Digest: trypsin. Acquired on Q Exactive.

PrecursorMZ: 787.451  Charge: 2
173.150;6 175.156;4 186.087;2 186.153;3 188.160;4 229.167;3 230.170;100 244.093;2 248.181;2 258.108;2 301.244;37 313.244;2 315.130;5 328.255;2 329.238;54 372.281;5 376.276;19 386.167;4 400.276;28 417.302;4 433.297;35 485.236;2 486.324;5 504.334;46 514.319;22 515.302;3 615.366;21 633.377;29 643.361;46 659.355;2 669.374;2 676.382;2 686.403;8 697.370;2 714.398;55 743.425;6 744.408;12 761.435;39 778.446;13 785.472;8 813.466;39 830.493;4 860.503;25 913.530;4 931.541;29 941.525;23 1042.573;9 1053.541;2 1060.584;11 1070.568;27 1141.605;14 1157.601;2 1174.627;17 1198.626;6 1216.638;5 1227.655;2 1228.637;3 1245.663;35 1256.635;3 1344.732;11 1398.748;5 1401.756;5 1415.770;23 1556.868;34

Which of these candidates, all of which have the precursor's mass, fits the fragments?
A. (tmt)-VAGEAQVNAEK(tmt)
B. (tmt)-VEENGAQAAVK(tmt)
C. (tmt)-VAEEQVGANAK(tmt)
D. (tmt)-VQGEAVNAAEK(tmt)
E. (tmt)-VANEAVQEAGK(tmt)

E.

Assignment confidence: 99%
Fragment assignments:
int. AN	186.087
whole tag	230.170
int. NE	244.093
int. QE	258.108
a1	301.244
int. ANE	315.130
b1	329.238
a2	372.281
y1	376.276
int. ANEA	386.167
b2	400.276
y2	433.297
a3	486.324
y3	504.334
b3	514.319
y4-H2O	615.366
y4	633.377
b4	643.361
a5	686.403
b5-NH3	697.370
b5	714.398
y5-H2O	743.425
y5-NH3	744.408
y5	761.435
p-H2O 2+	778.446
a6	785.472
b6	813.466
y6	860.503
y7-H2O	913.530
y7	931.541
b7	941.525
y8-H2O	1042.573
b8-NH3	1053.541
y8	1060.584
b8	1070.568
b9	1141.605
y9-NH3	1157.601
y9	1174.627
b10	1198.626
y10-H2O	1227.655
y10-NH3	1228.637
y10	1245.663